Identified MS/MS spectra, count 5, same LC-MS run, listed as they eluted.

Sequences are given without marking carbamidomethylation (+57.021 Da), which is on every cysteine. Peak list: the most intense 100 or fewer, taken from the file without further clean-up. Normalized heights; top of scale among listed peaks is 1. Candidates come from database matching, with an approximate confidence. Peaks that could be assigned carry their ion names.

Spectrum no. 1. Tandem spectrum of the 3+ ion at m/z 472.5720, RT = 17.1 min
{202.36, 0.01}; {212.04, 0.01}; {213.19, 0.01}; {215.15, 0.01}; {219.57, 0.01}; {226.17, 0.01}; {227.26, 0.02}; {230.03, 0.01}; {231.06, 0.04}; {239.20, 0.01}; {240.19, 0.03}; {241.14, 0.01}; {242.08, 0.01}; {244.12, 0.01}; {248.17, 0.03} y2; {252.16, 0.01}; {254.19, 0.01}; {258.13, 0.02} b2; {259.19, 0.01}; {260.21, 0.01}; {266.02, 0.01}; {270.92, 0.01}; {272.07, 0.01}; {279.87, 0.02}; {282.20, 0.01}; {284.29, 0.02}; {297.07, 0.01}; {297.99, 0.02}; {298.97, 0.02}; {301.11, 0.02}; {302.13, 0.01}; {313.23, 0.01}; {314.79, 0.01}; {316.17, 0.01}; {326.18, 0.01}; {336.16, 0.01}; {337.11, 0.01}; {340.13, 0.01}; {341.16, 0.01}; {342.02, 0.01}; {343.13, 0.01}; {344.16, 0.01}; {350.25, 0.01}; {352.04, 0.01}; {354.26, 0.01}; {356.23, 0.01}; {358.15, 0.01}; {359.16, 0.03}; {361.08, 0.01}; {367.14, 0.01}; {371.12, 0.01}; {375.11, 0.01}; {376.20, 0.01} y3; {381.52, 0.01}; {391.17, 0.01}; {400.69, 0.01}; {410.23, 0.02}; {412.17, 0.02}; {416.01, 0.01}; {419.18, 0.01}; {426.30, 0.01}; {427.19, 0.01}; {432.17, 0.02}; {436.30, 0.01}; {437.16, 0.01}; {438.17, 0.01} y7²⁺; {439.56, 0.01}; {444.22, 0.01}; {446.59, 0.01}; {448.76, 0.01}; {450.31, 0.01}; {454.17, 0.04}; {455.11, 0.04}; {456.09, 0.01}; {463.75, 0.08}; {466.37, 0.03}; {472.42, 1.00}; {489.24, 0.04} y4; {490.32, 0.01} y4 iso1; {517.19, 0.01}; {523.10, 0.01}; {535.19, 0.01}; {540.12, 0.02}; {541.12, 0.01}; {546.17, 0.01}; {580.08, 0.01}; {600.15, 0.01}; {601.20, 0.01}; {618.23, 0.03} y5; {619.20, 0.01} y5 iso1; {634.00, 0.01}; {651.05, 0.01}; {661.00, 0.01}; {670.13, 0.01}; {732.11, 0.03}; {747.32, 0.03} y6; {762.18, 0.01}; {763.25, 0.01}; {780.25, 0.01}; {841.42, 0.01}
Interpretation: EKPEGQEELQTK
Confidence: very strong
Modifications: none
Molecular formula: C59H98N16O24
Bonds covered: 7 of 11
From protein: Polyketide synthase PksJ (pksJ, P40806)
Location: 3295-3306

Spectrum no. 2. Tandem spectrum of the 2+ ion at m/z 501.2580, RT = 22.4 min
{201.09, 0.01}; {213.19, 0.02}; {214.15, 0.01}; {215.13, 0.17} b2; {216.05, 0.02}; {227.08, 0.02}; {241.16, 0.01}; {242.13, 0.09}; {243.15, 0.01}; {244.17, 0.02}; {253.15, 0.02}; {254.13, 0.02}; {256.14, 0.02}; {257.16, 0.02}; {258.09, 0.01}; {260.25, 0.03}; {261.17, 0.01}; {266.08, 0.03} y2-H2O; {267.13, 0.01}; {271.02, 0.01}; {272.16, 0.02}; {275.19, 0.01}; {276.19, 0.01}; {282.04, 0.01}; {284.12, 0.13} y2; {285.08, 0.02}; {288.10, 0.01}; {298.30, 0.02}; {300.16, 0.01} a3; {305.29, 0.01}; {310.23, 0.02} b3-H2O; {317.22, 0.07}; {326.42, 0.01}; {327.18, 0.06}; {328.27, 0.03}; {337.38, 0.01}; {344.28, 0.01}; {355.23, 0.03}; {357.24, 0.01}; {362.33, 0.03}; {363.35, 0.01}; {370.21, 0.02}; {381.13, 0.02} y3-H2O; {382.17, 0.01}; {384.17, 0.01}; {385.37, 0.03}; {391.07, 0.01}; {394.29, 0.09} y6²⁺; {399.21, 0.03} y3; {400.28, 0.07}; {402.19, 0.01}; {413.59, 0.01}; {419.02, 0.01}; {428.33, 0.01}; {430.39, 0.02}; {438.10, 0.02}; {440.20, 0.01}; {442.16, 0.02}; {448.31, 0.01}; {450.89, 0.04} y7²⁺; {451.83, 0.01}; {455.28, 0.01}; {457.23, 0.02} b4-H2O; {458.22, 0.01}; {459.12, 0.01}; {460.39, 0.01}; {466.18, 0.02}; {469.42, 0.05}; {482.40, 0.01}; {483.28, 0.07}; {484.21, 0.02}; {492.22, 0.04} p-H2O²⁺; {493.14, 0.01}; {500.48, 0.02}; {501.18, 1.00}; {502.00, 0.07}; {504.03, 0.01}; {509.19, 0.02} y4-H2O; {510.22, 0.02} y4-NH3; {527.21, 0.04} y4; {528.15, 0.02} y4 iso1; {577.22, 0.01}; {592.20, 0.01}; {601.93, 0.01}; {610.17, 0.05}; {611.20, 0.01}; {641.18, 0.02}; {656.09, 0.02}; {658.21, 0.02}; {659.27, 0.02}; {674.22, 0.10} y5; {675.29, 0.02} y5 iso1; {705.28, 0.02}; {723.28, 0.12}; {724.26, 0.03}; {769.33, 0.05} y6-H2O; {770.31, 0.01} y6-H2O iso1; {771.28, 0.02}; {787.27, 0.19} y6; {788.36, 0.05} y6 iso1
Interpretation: TLLM[+15.9949]QDHK
Confidence: very strong
Modifications: oxidation on M4
Molecular formula: C42H72N12O14S
Bonds covered: 6 of 7
From protein: Uncharacterized protein YfmG (yfmG, O34722)
Location: 2-9

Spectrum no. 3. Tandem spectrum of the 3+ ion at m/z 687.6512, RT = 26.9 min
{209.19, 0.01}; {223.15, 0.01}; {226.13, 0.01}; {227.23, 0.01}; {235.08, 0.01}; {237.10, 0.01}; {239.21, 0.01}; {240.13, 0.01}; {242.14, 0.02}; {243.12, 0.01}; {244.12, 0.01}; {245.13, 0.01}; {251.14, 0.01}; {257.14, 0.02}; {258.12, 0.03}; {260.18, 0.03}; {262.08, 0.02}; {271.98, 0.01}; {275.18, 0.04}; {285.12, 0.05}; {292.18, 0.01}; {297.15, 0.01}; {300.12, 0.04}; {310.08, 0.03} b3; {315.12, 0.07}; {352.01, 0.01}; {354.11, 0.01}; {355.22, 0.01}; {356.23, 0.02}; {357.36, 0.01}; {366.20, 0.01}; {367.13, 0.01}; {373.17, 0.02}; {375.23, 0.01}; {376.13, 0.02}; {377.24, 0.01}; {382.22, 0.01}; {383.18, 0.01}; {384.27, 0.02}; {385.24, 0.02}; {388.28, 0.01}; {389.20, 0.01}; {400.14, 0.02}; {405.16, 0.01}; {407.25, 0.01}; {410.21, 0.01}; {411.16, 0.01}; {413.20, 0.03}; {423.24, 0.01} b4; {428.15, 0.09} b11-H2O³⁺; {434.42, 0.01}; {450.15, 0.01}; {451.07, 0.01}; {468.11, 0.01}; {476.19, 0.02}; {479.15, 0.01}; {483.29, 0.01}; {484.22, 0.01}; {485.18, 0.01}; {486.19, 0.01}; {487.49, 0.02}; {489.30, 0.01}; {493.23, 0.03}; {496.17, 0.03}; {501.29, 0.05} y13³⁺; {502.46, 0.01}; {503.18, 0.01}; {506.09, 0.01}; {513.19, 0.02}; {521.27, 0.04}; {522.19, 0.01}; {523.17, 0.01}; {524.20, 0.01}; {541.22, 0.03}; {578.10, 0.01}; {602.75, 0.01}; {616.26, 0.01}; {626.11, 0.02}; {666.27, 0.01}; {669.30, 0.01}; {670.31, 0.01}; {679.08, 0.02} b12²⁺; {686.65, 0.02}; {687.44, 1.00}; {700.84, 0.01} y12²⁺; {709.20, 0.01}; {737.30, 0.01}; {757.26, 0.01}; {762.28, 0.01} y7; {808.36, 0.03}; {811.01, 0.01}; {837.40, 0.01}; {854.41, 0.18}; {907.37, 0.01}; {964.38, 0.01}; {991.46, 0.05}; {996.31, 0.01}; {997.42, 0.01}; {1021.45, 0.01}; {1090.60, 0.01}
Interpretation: DGHIHTPFCPHGSNDTLR
Confidence: strong
Modifications: only the fixed ones
Molecular formula: C87H129N29O28S
Bonds covered: 6 of 17
From protein: Histidinol-phosphatase (hisK, O34411)
Location: 5-22

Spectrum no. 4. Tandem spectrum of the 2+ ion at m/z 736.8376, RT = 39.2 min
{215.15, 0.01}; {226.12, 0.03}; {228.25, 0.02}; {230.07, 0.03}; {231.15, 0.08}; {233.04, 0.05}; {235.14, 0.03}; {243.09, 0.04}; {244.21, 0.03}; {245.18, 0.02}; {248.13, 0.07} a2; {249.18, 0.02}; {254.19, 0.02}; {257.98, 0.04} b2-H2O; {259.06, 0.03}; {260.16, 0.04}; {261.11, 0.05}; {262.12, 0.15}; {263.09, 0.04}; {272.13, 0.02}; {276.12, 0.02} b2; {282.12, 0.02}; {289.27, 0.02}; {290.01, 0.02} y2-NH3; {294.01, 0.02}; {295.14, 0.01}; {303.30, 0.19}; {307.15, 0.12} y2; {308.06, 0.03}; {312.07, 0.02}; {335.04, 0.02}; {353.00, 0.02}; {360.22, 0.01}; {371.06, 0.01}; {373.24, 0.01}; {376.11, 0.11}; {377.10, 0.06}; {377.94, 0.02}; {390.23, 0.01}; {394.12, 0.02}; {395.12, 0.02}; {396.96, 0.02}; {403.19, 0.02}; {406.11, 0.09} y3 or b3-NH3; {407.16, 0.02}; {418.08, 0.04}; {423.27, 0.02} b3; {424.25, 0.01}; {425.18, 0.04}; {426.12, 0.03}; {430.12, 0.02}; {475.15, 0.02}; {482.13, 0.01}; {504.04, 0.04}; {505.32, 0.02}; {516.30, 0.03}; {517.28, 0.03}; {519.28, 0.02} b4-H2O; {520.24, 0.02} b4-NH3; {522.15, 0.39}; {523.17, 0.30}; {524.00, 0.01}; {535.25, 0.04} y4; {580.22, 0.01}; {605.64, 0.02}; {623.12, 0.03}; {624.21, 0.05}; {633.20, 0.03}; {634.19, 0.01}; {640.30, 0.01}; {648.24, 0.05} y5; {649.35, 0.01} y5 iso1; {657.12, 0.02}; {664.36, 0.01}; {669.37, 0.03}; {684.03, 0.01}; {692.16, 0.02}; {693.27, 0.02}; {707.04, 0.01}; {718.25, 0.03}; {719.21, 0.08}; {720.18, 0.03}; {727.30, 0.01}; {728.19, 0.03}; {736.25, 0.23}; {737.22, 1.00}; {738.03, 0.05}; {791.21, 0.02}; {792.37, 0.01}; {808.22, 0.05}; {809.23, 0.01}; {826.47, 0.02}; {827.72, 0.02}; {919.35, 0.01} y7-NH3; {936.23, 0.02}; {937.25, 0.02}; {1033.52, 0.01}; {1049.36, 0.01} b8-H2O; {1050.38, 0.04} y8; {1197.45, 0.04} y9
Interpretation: QFFNQCLEVCK
Confidence: very strong
Modifications: only the fixed ones
Molecular formula: C64H97N17O19S2
Bonds covered: 5 of 10
From protein: Uncharacterized UDP-glucosyltransferase YojK (yojK, O31853)
Location: 247-257

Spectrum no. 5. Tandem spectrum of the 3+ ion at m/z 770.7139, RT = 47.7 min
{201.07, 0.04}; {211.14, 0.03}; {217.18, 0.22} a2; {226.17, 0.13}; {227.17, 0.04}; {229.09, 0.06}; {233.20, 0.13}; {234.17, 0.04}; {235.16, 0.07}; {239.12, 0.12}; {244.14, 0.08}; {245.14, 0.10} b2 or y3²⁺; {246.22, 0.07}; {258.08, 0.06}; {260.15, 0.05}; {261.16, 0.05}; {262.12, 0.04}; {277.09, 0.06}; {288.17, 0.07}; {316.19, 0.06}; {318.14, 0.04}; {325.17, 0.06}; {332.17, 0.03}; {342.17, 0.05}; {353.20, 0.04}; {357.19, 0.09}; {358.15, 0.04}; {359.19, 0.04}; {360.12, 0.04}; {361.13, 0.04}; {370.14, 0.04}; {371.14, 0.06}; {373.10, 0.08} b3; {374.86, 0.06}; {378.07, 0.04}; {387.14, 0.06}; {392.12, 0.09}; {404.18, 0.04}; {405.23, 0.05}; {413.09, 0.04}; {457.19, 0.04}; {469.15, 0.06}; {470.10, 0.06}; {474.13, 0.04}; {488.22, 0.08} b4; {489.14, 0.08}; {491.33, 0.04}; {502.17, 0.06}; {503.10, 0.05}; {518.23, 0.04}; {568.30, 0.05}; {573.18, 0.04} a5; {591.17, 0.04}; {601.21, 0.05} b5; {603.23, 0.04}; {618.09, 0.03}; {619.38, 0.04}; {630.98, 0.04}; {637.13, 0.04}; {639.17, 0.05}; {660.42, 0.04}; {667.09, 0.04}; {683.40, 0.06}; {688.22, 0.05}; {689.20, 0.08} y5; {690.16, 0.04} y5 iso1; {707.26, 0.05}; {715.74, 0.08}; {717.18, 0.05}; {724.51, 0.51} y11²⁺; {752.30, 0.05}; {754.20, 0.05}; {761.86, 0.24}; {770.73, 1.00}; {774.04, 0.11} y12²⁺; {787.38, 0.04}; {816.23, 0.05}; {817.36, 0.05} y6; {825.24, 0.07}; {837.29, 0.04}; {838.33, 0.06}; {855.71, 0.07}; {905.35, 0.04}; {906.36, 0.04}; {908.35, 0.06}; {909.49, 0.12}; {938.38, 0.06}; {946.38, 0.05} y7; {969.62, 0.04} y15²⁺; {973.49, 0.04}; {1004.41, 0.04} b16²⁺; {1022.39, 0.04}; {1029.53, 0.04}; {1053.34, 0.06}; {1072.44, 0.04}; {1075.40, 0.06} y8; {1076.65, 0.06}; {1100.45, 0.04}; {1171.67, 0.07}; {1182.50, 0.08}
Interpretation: LMQDLYVPQFEEQAEWRK
Confidence: very strong
Modifications: none
Molecular formula: C105H156N26O31S
Bonds covered: 10 of 17
From protein: SkfA peptide export ATP-binding protein SkfE (skfE, O31427)
Location: 210-227

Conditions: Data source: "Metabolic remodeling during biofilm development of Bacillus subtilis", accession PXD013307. Origin (species): Bacillus subtilis subsp. subtilis NCIB 3610 = ATCC 6051 = DSM 10. Time-resolved study of metabolic remodeling during pellicle biofilm development in Bacillus subtilis, combining metabolomics, transcriptomics and proteomics. Biofilm cells were sampled at time points from 8 to 32 hours of growth; these runs are proteomic analyses of late biofilm time points. Cell pellets lysed in 6 M guanidine HCl with heating, methanol precipitation, reduction/alkylation (TCEP/CAA) in urea, overnight trypsin digestion, Strata-X desalting; peptides analysed by nanoLC-MS/MS on Orbitrap instruments. Proteolytic enzyme: trypsin. Acquired with HCD fragmentation. Fragment tolerance: 0.5 m/z.